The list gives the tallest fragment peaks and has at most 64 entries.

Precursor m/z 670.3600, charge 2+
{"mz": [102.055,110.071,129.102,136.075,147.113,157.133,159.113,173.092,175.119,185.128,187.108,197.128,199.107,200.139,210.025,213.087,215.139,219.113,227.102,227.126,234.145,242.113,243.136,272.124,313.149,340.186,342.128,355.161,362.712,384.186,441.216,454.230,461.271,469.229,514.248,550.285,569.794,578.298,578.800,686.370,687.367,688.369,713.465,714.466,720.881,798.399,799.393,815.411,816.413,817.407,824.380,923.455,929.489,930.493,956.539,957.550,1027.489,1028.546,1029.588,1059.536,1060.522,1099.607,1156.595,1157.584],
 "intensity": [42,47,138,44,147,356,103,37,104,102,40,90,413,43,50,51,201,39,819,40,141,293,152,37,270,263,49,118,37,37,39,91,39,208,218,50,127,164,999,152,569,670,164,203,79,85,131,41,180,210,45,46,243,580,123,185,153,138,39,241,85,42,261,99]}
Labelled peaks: imm E 102.055, y1-H2O 129.102, y1 147.113, a2 157.133, b2 185.128, y2 234.145, LPE internal 340.186, PEQ internal 355.161, PEQV internal 454.230, y4 461.271, PELE internal 469.229, y10^2+ 578.298, y6 687.367, y7-H2O 798.399, y7 816.413, y8 929.489
What it could be:
1) ALPELEPEQVSK	0.99
Molecular formula: C59H98N14O21; Error: +1.8 ppm; Backbone bonds with an ion: 7 of 11; Source protein: Uroporphyrinogen decarboxylase (hemE, A0A9R0NV03); Residues: 125-136; Order not shown by the fragments: A1-L2, P3-E4, P7-E8, Q9-V10

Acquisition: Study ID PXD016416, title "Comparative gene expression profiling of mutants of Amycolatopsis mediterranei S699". The sample is from Amycolatopsis mediterranei S699. The sample: material: cells. Proteolytic enzyme: trypsin. Source instrument: Q Exactive.